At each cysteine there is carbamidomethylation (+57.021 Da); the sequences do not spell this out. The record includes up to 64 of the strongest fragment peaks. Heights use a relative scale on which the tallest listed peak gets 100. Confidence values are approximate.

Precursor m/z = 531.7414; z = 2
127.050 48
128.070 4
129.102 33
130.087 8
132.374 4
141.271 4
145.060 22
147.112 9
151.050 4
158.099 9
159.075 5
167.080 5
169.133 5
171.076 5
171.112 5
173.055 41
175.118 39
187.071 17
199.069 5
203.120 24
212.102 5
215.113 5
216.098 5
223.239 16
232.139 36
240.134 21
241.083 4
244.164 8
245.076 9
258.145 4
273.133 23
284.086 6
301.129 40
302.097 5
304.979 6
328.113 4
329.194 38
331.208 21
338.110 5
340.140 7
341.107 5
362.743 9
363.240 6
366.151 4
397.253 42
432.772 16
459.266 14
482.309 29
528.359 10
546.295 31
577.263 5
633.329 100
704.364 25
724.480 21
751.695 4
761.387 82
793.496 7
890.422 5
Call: GDEGASSQVGR
Confidence in the match: 99%
Mods: none
Calculated mass: 1061.4738 Da
Precursor mass error: -5.2 ppm
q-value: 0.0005
From protein: Protein deacetylase HDAC6 (Hdac6, Q9Z2V5)
Residues: 682-692
Cleavage: one end was not made by the enzyme
Order not fixed by the main ion series: G1-D2
Matched peaks: a2+ at 145.060; int AS at 159.075; b2+ at 173.055; y1+ at 175.118; int EG at 187.071; y2-NH3+ at 215.113; int SQ at 216.098; y2+ at 232.139; int DE at 245.076; b3-H2O+ at 284.086; b3+ at 302.097; y3+ at 331.208; b4-H2O+ at 341.107; y4+ at 459.266; y5+ at 546.295; y6+ at 633.329; y7+ at 704.364; y8+ at 761.387; y9+ at 890.422

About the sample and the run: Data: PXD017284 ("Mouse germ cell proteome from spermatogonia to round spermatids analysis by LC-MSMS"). Species sampled: Mus musculus. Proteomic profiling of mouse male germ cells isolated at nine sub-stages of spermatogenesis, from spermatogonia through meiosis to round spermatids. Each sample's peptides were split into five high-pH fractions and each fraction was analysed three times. Experimental condition: material: male germ cells; fraction: fraction 2. The proteins had been digested by trypsin. The instrument was Q Exactive HF, and the fragmentation method was HCD.